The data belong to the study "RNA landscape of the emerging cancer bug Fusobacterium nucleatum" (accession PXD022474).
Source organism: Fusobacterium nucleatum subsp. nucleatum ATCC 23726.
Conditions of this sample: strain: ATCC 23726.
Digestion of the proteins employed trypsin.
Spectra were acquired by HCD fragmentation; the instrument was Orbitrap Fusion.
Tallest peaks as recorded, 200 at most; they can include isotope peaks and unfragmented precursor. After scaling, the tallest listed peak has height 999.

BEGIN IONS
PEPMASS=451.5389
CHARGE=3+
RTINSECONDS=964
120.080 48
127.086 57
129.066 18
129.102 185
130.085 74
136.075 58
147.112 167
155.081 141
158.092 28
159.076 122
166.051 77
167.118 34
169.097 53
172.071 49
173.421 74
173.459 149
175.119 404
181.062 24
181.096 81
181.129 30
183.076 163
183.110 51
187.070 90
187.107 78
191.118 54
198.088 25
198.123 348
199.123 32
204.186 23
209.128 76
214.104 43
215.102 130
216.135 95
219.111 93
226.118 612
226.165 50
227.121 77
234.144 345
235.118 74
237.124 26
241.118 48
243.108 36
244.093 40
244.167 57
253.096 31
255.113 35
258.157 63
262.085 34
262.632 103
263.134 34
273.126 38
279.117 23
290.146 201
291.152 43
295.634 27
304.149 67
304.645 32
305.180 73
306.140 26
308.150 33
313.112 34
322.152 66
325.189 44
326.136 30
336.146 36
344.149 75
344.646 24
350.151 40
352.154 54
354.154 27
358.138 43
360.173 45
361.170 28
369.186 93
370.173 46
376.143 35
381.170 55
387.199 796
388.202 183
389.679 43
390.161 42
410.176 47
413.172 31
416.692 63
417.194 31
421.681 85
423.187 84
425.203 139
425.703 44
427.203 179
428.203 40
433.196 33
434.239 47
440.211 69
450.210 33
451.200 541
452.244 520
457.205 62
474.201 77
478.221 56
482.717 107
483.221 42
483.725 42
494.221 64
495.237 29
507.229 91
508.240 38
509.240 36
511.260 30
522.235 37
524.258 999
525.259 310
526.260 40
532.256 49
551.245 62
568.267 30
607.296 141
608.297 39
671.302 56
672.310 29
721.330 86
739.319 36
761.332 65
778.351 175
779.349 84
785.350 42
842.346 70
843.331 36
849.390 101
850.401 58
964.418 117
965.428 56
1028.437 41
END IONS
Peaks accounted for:
y1 +R: 175.119
y2 +D: 290.146
y3 +H: 427.203
y3^2: 214.104
y4 +P: 524.258
y4^2: 262.632
y5 +M(+15.99): 671.302
y5^2: 336.146
y6 +N: 785.350
y7 +G: 842.346
y7^2: 421.681
y8^2 +A: 457.205
y9 +D: 1028.437
b2 +(+26.02)-AQ: 226.118
b3 +V: 325.189
b4 +D: 440.211
b5 +A: 511.260
b6 +G: 568.267
y1-17: 158.092
y3-17: 410.176
y4-17: 507.229
y5-64: 607.296
y5-64^2: 304.149
y7-64^2: 389.679
y7-17^2: 413.172
y8-64: 849.390
y8-64^2: 425.203
y9-64: 964.418
b4-17: 423.187
b5-17: 494.221
b6-17: 551.245
a2: 198.123
internal AGN: 243.108
internal DAG: 244.093
internal DAGN: 358.138
b2 isotope: 227.121
y4^2 isotope: 263.134
y2 isotope: 291.152
y8-64^2 isotope: 425.703
y3 isotope: 428.203
y4 isotope: 525.259
y4 2nd isotope: 526.260
y5-64 isotope: 608.297
y5 isotope: 672.310
y9-64 isotope: 965.428
Proposed peptides:
* (+26.02)-AQVDAGNM(+15.99)PHDR: 0.90
Modified residues: an acetaldehyde adduct on the N-terminus and oxidation on M8
Precursor error: +0.7 ppm
Matched intensity: 42%
Organism: Fusobacterium nucleatum
Observed mass: 1351.595 Da